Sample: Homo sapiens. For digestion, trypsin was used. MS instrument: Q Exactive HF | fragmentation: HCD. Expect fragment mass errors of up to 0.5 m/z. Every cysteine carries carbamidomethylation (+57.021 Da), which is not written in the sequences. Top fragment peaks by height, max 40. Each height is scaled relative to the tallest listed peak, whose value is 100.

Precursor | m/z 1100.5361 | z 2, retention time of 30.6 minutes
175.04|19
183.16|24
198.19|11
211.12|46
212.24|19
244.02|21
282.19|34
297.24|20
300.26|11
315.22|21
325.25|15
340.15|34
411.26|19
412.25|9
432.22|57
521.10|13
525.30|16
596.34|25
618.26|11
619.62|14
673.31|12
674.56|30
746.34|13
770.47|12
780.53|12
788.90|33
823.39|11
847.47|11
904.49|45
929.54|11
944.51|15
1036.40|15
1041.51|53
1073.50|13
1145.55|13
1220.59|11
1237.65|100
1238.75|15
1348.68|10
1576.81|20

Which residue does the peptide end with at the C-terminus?
Arginine [R].

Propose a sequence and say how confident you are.
EGGVPLAPNQPVHGTQADQER
Conf.: secure
Next best: nothing close

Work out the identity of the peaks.
175.04: y1, 244.02: b3, 315.22: a4, 325.25: b4-H2O, 432.22: y3, 525.30: a6, 596.34: a7, 618.26: y5, 619.62: y11 2+, 674.56: y12-H2O 2+, 746.34: y6, 788.90: y14 2+, 847.47: y7, 904.49: y8, 929.54: y17 2+, 1036.40: y20 2+, 1041.51: y9, 1220.59: y11-NH3, 1237.65: y11, 1238.75: y11 isotope, 1348.68: y12-NH3, 1576.81: y14

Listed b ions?
b3.

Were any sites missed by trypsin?
It has none.

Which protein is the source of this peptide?
Autophagy-related protein 13 (ATG13, O75143), residues 307 to 327.